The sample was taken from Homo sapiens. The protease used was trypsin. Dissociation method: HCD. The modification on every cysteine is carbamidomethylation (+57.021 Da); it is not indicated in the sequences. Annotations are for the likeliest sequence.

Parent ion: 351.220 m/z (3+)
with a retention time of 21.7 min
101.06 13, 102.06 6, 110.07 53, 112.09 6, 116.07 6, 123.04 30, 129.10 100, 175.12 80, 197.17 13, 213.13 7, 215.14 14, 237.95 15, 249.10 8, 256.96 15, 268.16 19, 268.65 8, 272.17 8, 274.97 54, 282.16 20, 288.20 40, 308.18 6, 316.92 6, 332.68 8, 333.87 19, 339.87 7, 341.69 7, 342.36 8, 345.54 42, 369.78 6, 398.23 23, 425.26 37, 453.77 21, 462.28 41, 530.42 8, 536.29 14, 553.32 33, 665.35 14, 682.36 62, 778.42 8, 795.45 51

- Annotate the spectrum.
  y1 at 175.12, y2 at 288.20, y3 at 425.26, y3^2 at 213.13, y4 at 553.32, y5 at 682.36, y5^2 at 341.69, y6 at 795.45, y6^2 at 398.23, y7^2 at 462.28, b2^2 at 129.10, y4-NH3 at 536.29, y4-NH3^2 at 268.65, y5-H2O^2 at 332.68, y6-NH3 at 778.42, y7-NH3^2 at 453.77, prec-NH3^3 at 345.54, imm E at 102.06, imm H at 110.07, imm R-NH3 at 112.09

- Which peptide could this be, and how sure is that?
  KKLEQHIR
Certainty: 0.90
Alternatives: none close